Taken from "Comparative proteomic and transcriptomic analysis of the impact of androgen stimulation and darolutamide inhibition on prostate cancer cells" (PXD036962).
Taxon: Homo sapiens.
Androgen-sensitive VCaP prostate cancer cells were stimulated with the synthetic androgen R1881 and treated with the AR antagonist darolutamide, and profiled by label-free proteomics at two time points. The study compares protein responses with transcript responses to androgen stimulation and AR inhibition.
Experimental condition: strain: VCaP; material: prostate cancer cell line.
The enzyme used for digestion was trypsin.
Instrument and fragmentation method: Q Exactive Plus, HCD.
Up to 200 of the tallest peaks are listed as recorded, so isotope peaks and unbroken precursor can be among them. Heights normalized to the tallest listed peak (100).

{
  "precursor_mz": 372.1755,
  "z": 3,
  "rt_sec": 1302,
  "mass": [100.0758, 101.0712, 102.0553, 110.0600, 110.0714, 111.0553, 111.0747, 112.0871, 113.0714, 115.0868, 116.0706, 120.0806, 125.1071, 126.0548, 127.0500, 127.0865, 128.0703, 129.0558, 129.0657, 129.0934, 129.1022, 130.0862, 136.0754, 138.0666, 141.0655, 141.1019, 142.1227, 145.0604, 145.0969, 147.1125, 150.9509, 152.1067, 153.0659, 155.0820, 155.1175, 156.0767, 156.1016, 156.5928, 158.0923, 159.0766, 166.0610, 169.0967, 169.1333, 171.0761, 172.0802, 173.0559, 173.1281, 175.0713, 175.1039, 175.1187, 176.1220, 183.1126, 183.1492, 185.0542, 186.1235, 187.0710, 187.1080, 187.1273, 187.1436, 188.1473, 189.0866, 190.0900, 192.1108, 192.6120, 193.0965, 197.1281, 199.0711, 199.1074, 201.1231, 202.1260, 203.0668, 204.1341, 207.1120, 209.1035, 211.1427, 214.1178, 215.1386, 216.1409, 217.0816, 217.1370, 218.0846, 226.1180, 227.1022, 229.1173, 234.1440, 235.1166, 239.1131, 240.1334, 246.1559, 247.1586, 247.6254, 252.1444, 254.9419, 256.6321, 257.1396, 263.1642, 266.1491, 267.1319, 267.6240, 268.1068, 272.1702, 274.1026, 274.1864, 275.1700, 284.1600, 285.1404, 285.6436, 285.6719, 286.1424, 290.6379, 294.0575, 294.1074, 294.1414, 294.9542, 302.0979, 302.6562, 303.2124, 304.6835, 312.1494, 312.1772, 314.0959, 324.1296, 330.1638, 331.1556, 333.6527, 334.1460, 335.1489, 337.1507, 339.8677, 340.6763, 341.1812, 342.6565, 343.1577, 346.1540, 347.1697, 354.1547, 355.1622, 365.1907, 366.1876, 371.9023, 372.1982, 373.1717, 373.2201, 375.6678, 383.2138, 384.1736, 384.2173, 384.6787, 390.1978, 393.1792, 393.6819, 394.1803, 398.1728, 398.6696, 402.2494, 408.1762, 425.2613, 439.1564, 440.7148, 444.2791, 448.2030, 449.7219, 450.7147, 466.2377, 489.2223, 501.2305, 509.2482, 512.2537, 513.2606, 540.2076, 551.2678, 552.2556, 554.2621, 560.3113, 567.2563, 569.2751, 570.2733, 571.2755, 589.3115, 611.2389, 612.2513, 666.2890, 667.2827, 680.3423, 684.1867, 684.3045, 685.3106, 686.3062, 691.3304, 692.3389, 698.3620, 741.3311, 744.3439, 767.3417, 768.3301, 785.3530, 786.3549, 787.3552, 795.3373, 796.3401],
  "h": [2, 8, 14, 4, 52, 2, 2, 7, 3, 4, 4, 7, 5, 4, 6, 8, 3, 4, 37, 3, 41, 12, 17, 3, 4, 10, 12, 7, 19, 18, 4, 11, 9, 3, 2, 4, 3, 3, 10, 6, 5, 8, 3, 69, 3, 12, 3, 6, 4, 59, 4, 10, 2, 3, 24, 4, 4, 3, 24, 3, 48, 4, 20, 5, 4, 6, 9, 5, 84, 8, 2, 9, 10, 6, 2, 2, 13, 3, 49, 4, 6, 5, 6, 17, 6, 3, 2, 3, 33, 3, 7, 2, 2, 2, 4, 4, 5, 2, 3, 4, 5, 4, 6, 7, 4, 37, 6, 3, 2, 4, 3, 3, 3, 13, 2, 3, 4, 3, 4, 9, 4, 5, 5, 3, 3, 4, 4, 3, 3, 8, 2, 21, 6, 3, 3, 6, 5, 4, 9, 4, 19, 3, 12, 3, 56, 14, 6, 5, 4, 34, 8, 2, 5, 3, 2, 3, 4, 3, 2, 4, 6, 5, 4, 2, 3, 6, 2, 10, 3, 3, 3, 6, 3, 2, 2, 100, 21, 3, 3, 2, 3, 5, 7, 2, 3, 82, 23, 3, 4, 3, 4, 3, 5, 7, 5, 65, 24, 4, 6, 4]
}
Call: TDLSYLC(+57.02)SR [low, 45%]
Labelled peaks: y6 = 785.3530, y1 = 175.1187, b2 = 217.0816, a2 = 189.0866, y6^2 = 393.1792, y6 M+1 = 786.3549, imm(Y) = 136.0754, y6-H2O^2 = 384.1736, y1-NH3 = 158.0923, b2-H2O = 199.0711, y6^2 M+1 = 393.6819, imm(R-NH3) = 112.0871, y6-H2O = 767.3417, b2 M+1 = 218.0846, y6-NH3 = 768.3301, y7^2 = 449.7219, y6-H2O^2 M+1 = 384.6787, b3 = 330.1638, y6 M+2 = 787.3552, a2 M+1 = 190.0900, y1 M+1 = 176.1220, b3-H2O = 312.1494, y7-H2O^2 = 440.7148, y6^2 M+2 = 394.1803